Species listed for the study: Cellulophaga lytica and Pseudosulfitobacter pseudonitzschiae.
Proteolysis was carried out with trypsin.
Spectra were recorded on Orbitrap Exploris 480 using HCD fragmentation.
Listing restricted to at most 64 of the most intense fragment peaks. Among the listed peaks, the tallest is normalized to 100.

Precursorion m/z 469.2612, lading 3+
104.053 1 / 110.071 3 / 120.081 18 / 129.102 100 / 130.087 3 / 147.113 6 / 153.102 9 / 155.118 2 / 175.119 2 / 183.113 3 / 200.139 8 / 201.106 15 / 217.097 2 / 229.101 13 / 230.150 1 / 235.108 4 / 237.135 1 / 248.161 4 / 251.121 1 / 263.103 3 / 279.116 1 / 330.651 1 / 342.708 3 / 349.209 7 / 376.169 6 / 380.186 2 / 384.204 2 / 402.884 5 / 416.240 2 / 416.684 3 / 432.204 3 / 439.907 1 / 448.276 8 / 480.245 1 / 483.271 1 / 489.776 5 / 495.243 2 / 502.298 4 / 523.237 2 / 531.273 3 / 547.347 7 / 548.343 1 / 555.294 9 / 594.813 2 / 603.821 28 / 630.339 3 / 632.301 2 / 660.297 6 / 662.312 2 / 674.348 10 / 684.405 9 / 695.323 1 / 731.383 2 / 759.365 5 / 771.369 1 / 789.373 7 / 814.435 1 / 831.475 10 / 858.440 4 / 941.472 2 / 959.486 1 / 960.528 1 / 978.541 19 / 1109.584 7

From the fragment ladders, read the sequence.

Precursor neutral mass is 1404.762 Da (m/z 469.2612, charge state 3+).

y series (read from the C-terminus; start 19.018, water plus a proton):
y1 147.113: +128.095 = K
y2 248.161: +101.048 = T
y3 349.209: +101.048 = T
y4 448.276: +99.067 = V
y5 547.347: +99.071 = V
y6 684.405: +137.058 = H
y7 831.475: +147.070 = F
y8 978.541: +147.066 = F
y9 1109.584: +131.043 = M
What remains between the final y ion and the whole peptide (MH+)? 296.19 = a gap (residues unknown)

Together the steps give <296.19>MFFHVVTTK, with each open stretch written as its mass.

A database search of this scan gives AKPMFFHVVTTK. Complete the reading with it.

The gap of 296.19 is AKP, calculated 296.185.
Whole peptide: calculated 1404.759 Da, measured 1404.762.

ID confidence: 0.99
Marked peaks: y1 147.11; y2 248.16; y3 349.21; y4 448.28; y5 547.35; y6 684.41; y6^2+ 342.71; y7 831.48; y7^2+ 416.24; y8 978.54; y8^2+ 489.78; y9 1109.58; y9^2+ 555.29; y10^2+ 603.82; y10^3+ 402.88; b2 200.14; b11^2+ 630.34; y1-H2O 129.10; y1-NH3 130.09; y2-H2O 230.15; y8-H2O 960.53; y10-H2O^2+ 594.81; b2-NH3 183.11; b8-NH3 941.47; internal PM-CO 201.11; internal PM 229.10; internal HV 237.14; internal MF-CO 251.12; internal MF 279.12; internal PMF 376.17; internal FHV 384.20; internal FFH 432.20; internal FHVV 483.27; internal PMFF 523.24; internal FFHV 531.27; internal PMFFH 660.30; internal PMFFHV 759.37; immonium M 104.05; immonium H 110.07; immonium F 120.08